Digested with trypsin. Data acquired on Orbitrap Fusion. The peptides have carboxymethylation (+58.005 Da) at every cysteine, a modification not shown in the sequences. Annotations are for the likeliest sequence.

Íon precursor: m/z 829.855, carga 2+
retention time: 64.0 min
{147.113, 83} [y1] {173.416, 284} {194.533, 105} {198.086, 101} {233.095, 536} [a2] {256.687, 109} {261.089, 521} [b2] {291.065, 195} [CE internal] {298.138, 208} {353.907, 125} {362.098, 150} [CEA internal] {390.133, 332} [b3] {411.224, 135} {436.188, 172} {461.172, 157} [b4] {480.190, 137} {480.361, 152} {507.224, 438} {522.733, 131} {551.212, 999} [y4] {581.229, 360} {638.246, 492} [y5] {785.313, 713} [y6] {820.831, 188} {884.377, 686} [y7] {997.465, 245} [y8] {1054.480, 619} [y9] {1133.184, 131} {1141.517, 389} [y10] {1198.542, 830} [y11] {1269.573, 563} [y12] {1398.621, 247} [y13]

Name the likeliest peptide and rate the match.
  VCEAGSGLVFSCQDK - confident